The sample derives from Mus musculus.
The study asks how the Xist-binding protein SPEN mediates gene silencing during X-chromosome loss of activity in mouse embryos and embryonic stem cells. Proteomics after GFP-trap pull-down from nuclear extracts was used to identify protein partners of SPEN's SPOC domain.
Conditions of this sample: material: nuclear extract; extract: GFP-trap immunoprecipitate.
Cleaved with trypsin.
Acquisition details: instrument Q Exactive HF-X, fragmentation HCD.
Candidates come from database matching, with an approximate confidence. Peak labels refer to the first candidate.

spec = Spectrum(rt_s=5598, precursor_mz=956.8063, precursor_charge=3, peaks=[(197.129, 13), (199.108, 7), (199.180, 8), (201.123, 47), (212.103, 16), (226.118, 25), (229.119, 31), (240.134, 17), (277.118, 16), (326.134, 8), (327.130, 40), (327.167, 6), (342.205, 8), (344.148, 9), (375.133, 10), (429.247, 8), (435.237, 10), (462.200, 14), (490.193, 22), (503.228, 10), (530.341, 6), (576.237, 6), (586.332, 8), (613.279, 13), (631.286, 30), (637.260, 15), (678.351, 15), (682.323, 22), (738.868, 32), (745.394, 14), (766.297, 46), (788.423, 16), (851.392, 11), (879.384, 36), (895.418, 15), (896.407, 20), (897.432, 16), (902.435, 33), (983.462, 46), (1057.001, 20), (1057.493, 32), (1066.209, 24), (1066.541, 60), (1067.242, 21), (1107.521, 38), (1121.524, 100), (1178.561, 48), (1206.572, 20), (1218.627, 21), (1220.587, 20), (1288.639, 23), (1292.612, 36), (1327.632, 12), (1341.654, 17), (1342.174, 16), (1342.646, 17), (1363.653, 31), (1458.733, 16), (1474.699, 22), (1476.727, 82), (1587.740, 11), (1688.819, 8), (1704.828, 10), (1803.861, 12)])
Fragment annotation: 240.13 = b2-H2O, 327.13 = int(PND), 342.21 = int(EIV), 490.19 = int(PNDY), 637.26 = int(PNDYF), 682.32 = b12++, 738.87 = b13++, 983.46 = b17++, 1057.00 = b18++, 1066.54 = y9, 1121.52 = b19++, 1341.65 = b23++, 1363.65 = b12, 1458.73 = b13-H2O, 1476.73 = b13
Candidates, best first:
1. EKDDASERGYVILPNDYFEIVEVPA, 0.90
Chemical formula: C129H194N30O44; Bonds covered: 7 of 24; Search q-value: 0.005; Organism: Mus musculus; Measured neutral mass: 2867.397 Da; Stretches of unproven order: E1-I12, P14-D16, I20-V23, P24-A25